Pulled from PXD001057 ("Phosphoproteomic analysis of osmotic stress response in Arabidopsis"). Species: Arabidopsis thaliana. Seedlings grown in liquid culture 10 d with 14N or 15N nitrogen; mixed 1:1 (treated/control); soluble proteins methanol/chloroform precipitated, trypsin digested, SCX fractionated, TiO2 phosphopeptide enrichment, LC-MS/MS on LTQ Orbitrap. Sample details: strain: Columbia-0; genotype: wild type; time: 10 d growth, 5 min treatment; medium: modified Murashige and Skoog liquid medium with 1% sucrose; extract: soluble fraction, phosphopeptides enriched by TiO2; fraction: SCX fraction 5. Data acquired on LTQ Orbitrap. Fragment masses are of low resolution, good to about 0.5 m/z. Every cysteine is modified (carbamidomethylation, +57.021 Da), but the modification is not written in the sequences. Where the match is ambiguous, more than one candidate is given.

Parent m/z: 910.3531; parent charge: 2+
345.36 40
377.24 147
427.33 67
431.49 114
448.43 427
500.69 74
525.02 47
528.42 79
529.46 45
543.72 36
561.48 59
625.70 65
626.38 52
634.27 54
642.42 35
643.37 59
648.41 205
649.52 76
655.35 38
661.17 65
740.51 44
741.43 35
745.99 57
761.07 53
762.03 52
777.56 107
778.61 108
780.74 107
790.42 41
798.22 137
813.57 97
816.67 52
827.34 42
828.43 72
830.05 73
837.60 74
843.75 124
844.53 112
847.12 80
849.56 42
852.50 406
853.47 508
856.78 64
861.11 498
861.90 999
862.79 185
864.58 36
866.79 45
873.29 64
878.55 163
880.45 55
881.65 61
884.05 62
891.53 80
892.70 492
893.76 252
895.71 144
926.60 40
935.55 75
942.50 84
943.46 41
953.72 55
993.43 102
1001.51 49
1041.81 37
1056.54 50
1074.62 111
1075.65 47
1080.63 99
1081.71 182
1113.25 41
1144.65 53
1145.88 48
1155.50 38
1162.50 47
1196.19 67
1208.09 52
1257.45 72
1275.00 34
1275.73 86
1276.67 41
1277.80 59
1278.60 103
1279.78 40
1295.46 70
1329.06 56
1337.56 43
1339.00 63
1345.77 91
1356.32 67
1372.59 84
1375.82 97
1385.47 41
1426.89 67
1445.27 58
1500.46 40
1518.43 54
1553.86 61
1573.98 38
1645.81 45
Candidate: GANS(+79.97)DTNSDTESIASDR (0.60) / GANSDTNS(+79.97)DTESIASDR (0.25) / GANSDT(+79.97)NSDTESIASDR (0.15)
The peaks do not settle the modification site.
Protein: Respiratory burst oxidase homolog protein D (RBOHD, Q9FIJ0); Location: 19-35; Taxon: Arabidopsis thaliana
Peak identities under the best match:
ion	m/z
prec-H3PO4²⁺	861.11
y4	448.43
y6	648.41
y8	878.55
y3	377.24
b11-H3PO4	1074.62
y7	777.56
y12-NH3	1278.60
y9	993.43
y10	1080.63
b14-H3PO4	1345.77
b13	1372.59
b9	942.50
b6-H3PO4	528.42
y6 13C	649.52
b5-H3PO4	427.33
y5	561.48
b6	626.38
b11-H3PO4 13C	1075.65
b16	1645.81
b8	827.34
b9 13C	943.46
y12-NH3 13C	1279.78
b11-NH3	1155.50
b7-H3PO4	642.42